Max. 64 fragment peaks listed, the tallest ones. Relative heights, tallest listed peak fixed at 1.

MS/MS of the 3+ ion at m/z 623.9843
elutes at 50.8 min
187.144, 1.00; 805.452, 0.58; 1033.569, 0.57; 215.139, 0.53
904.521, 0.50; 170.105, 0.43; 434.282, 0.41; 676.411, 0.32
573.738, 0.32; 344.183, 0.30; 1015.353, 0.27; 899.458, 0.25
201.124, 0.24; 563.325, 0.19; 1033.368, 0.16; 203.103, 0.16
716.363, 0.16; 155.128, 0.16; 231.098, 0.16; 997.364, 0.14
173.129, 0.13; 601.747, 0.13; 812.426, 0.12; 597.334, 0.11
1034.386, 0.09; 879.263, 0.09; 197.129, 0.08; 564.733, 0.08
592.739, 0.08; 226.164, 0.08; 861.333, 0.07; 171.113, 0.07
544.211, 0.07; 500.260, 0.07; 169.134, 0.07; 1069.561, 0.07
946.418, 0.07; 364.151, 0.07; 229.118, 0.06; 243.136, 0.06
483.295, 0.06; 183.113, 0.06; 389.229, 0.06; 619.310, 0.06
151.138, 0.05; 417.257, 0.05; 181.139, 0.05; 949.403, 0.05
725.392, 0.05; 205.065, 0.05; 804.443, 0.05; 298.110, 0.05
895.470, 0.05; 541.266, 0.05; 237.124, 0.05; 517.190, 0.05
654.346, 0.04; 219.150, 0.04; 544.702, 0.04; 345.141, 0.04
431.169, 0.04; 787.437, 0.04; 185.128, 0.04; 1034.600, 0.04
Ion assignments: 899.46 [y8], 203.10 [a2], 231.10 [b2], 812.43 [y7], 597.33 [y5], 1069.56 [y10], 483.30 [y4], 725.39 [y6], 541.27 [b5], 654.35 [b6], 345.14 [b3], 185.13 [y1]
Ranking:
1) TENPVIM[Oxidation]GLSSQNGQLR[Label:13C(6)15N(4)] (good)
Modified residues: oxidation on M7 and a heavy SILAC label on R17
Error: +1.1 ppm
Explained intensity: 12%
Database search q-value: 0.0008
Neutral mass: 1868.931 Da

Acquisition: This sample is of Homo sapiens origin. The digesting enzyme was trypsin. Instrument = Q Exactive Plus; fragmentation = HCD.